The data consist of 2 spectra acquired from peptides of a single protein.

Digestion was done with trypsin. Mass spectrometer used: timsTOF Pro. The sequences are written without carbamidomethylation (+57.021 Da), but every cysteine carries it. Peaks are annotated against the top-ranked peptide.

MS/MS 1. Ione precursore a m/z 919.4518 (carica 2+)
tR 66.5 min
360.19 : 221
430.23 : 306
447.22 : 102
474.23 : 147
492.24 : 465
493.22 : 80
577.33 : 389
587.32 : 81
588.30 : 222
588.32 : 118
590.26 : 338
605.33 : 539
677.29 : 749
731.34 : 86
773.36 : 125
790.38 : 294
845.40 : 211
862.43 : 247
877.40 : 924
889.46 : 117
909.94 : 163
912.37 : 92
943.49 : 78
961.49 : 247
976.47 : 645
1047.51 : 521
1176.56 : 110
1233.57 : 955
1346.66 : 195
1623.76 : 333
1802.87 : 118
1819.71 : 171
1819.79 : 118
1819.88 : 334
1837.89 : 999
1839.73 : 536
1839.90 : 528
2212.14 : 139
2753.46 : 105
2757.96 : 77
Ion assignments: 360.19 = b3-H2O, 430.23 = y4, 474.23 = b4-H2O, 492.24 = b4, 577.33 = a5, 587.32 = b5-H2O, 588.30 = b5-NH3, 590.26 = y5, 605.33 = b5, 677.29 = y6, 790.38 = y7, 845.40 = b8-NH3, 862.43 = b8, 877.40 = y8, 943.49 = b9-H2O, 961.49 = b9, 976.47 = y9, 1047.51 = y10, 1176.56 = y11, 1233.57 = y12, 1346.66 = y13, 1623.76 = y15, 1837.89 = p
Ranked matches: {"LTYNIGEAVSLSCPEGK": "99%"}

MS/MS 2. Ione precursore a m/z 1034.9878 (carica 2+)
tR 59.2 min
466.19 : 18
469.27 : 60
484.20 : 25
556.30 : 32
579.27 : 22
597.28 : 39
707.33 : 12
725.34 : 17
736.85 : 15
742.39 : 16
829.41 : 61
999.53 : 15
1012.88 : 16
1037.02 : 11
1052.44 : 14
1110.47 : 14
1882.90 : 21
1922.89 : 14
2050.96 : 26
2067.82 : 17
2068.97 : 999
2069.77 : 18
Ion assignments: 466.19 = b5-H2O, 469.27 = y4, 484.20 = b5, 556.30 = y5, 579.27 = b6-H2O, 597.28 = b6, 707.33 = b7-H2O, 725.34 = b7, 736.85 = y13^2+, 742.39 = y6, 829.41 = y7, 999.53 = y9, 1052.44 = b10-H2O, 1882.90 = y17, 2068.97 = p
Ranked matches: {"EGPAEIQCNAGLSWSPQPK": "99%"}

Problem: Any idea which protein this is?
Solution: Complement component C7 (c7a, A0A6P6P9D4, Carassius auratus).

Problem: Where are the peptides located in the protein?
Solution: LTYNIGEAVSLSCPEGK (696-712), EGPAEIQCNAGLSWSPQPK (715-733).

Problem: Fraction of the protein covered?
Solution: Of the 892 residues in the protein, the peptides cover 36, or 4%.